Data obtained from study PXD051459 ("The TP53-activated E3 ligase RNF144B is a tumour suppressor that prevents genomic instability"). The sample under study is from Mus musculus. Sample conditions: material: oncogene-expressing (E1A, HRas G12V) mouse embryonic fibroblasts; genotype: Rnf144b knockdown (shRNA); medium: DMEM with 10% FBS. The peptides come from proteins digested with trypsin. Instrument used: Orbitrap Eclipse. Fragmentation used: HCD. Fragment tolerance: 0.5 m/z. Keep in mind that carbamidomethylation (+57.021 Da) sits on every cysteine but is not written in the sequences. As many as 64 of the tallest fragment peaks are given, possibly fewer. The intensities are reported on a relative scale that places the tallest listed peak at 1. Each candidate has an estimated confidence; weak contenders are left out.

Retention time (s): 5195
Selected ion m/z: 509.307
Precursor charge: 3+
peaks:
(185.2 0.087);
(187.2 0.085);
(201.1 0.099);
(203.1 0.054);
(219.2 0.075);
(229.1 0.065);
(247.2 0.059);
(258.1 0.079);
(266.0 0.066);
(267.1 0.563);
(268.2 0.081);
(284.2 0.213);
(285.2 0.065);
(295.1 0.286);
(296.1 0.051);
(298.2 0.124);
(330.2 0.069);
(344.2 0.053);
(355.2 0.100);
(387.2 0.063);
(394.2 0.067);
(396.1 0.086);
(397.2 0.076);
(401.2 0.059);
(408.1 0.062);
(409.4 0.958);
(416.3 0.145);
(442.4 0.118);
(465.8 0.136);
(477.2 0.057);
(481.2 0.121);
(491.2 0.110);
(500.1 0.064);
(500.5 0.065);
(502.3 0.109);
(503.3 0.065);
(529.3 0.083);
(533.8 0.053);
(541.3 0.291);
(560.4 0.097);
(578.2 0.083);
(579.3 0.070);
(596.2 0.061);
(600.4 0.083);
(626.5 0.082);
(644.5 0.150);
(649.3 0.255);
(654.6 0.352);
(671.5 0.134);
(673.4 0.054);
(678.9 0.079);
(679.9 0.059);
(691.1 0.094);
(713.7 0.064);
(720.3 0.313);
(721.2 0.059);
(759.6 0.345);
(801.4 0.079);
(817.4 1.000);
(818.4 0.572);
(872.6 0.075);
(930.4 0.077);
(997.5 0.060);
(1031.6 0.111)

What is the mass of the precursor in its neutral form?
Computed: 1524.899 Da. Method: (m/z − 1.00728) × 3.

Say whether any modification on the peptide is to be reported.
Modifications to report: none.

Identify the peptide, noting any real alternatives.
RTIAVLLDDILQR, confident

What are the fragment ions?
416.3,y_3
529.3,y_4
644.5,y_5
759.6,y_6
872.6,y_7
258.1,b_2
442.4,b_4
541.3,b_5
654.6,b_6
997.5,b_9

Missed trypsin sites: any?
The peptide has 1, after R1.

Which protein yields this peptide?
Coiled-coil domain-containing protein 126 (Ccdc126, Q8BIS8), residues 84 to 96.

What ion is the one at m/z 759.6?
At m/z 759.6: y_6, corresponding to the last 6 residues (DDILQR), charge 1+.

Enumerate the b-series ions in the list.
b2, b4, b5, b6 and b9.